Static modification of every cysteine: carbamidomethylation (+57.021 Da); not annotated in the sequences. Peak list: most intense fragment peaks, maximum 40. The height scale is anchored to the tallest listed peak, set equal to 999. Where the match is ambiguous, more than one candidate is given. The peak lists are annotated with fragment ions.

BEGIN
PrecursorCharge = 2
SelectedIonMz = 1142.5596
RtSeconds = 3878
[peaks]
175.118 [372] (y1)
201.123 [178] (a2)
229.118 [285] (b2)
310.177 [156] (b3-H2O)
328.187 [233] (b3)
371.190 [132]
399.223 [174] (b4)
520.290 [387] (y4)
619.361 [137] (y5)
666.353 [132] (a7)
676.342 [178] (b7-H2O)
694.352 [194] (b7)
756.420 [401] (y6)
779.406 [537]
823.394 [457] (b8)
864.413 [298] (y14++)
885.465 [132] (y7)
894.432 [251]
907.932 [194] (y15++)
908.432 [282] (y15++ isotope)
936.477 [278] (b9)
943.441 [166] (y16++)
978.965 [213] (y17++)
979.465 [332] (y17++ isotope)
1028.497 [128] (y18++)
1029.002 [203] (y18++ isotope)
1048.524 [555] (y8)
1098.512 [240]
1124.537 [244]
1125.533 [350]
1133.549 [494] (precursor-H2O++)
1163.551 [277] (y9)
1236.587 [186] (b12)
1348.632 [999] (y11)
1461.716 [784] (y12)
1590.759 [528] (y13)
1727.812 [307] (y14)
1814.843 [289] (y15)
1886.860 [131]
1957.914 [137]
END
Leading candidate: EVVAASHELGQDYEHVTMLR, 90%
PTMs: none
Precursor error: +4.1 ppm
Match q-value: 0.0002
Protein: Spectrin beta chain, non-erythrocytic 2 (SPTBN2, O15020)
Location: 1714-1733
Observed mass: 2283.105 Da

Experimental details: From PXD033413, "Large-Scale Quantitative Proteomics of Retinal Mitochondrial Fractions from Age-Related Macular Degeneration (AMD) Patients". In terms of species, the sample is from Homo sapiens. Recorded for this sample: material: retinal pigment epithelium, organelle-enriched fraction; clinical group: early AMD (Minnesota Grading System stage 2). Digestion enzyme: trypsin. The experiment used Orbitrap Fusion Lumos as its mass spectrometer.